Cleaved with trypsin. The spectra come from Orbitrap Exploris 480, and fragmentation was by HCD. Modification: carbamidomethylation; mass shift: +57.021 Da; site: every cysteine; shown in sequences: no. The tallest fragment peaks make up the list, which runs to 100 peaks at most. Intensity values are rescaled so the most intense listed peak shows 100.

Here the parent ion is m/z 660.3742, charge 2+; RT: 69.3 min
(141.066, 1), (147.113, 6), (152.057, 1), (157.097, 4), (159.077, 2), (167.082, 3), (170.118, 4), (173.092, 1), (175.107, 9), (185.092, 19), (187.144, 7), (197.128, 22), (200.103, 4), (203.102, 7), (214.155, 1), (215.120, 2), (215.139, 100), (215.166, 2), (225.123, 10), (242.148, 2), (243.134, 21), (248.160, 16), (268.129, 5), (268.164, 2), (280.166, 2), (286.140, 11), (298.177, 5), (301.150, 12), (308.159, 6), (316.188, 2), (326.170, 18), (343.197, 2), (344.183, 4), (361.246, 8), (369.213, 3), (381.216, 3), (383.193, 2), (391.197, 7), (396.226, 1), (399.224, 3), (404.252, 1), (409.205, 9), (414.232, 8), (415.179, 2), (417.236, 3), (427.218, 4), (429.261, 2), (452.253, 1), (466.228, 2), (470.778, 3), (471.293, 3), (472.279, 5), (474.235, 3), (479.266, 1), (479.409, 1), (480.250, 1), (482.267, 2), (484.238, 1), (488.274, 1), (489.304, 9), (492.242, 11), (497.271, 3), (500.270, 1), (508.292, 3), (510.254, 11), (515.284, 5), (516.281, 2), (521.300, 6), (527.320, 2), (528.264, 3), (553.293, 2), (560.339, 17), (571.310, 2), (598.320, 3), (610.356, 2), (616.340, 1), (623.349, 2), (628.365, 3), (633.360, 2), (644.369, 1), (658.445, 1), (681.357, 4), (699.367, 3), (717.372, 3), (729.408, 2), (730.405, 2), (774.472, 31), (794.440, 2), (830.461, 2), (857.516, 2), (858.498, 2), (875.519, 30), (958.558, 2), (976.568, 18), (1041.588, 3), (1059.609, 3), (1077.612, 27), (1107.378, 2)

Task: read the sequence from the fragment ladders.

With a charge of 2+, the precursor at m/z 660.3742 amounts to 1318.734 Da as a neutral molecule.

y series, C-terminal end first, starting from the mass of water plus a proton (19.018):
y1 147.113: +128.095 = K
y2 248.160: +101.047 = T
y3 361.246: +113.086 = L/I
y4 489.304: +128.058 = Q
y5 560.339: +71.035 = A
y7 774.472: +214.133 = a gap that fits L/I + T (order open)
y8 875.519: +101.047 = T
y9 976.568: +101.049 = T
y10 1077.612: +101.044 = T
Taking the last y ion from MH+ leaves 242.13 = a gap that fits E + L/I, or K + N (order open)

Beginning at a proton (1.007), read the b ions from the N-terminus:
b2 243.134: +242.127 = a gap that fits E + L/I, or K + N (order open)
b3 344.183: +101.049 = T

These singly charged ions give only part of the sequence: <242.127>TTT<214.133>AQLTK. Read L as L or I.

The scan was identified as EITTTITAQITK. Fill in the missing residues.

242.127 = EI (calculated 242.127)
214.133 = IT (calculated 214.132)
Its calculated mass is 1318.734 Da, and the precursor gives 1318.734.

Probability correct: 99%
Peak labels: 147.113 (y1+), 248.160 (y2+), 361.246 (y3+), 489.304 (y4+), 560.339 (y5+), 774.472 (y7+), 875.519 (y8+), 976.568 (y9+), 1077.612 (y10+), 243.134 (b2+), 344.183 (b3+), 471.293 (y4-H2O+), 472.279 (y4-NH3+), 644.369 (y6-NH3+), 857.516 (y8-H2O+), 858.498 (y8-NH3+), 429.261 (y8-H2O++), 958.558 (y9-H2O+), 1059.609 (y10-H2O+), 225.123 (b2-H2O+), 326.170 (b3-H2O+), 427.218 (b4-H2O+), 528.264 (b5-H2O+), 215.139 (a2+), 316.188 (a3+), 173.092 (int. TA), 175.107 (int. TT-CO), 185.092 (int. TT-H2O), 200.103 (int. AQ), 203.102 (int. TT), 214.155 (int. QI-CO), 242.148 (int. QI), 301.150 (int. TAQ), 343.197 (int. QIT), 414.232 (int. ITAQ), 417.236 (int. ITTT)